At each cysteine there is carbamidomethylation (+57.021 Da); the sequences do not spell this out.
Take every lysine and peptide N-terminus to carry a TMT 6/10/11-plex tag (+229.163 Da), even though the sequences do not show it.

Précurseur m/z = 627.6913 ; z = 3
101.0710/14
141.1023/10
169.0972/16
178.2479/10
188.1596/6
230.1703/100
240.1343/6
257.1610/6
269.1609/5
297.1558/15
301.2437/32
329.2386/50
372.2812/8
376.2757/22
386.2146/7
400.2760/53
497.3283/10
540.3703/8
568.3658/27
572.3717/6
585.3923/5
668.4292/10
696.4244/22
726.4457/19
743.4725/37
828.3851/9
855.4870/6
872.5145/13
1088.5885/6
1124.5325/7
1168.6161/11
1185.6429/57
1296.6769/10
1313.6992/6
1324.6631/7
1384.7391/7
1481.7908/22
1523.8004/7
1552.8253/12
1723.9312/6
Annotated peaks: y1 at 376.2757, y5 at 743.4725, y6 at 872.5145, y8 at 1088.5885, y9 at 1185.6429, y10 at 1313.6992, y11 at 1384.7391, y12 at 1481.7908, y13 at 1552.8253, b1 at 329.2386, b2 at 400.2760, b3 at 497.3283, b4 at 568.3658, b5 at 696.4244, y3-17 at 572.3717, y5-17 at 726.4457, y6-17 at 855.4870, y9-17 at 1168.6161, y10-17 at 1296.6769, a1 at 301.2437, a2 at 372.2812, a4 at 540.3703, a5 at 668.4292, int. AP-28 at 141.1023, int. AP at 169.0972, int. APA at 240.1343, int. PAQ at 297.1558, imm(Q) at 101.0710, whole tag at 230.1703
Proposed sequence: VAPAQPSEEGPGRK
Posterior probability: 0.99
Chemical formula: C76[13C]8H139N21[15N]2O25
Intensity explained: 89%
Cleavages seen: 9 of 13
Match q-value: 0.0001
Source protein: Eukaryotic translation initiation factor 4B (EIF4B, P23588)
Taxon: Homo sapiens

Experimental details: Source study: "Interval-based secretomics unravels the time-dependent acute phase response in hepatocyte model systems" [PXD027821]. Species: Homo sapiens. Sample details: material: secretome (cell culture supernatant). Protein cleavage by trypsin. These spectra were measured on Q Exactive.